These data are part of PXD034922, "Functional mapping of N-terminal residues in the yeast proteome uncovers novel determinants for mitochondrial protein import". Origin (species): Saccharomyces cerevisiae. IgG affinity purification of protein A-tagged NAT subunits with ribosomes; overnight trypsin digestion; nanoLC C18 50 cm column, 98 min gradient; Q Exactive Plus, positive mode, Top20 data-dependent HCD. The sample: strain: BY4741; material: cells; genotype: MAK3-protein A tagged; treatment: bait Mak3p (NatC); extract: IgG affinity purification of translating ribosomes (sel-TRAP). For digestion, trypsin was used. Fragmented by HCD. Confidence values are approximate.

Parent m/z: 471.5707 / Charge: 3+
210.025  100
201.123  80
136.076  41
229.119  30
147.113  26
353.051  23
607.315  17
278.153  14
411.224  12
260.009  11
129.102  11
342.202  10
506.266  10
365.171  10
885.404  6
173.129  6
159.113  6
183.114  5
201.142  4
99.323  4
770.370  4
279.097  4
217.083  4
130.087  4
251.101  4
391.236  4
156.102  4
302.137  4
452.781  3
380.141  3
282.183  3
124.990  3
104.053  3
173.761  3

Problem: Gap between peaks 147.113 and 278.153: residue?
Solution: The separation is 131.040, consistent with methionine (M) at residue mass 131.040.

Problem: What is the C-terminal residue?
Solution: Lysine, symbol K.

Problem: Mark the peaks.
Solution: y1 +K at 147.113; y2 +M at 278.153; y3 +I at 391.236; y4 +D at 506.266; y5 +T at 607.315; y6 +Y at 770.370; y7 +D at 885.404; b2 +DI at 229.119; b3 +L at 342.202; y1-18 at 129.102; y1-17 at 130.087; b4-18 at 411.224; a2 at 201.123; int. TD at 217.083; int. DY-28 at 251.101; int. DY at 279.097; int. SVD at 302.137; immonium M at 104.053; immonium Y at 136.076

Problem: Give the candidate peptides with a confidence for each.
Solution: DILSVDYTDIMK (firm)

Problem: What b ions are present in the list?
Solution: b2 and b3.

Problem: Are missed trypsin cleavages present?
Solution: None present.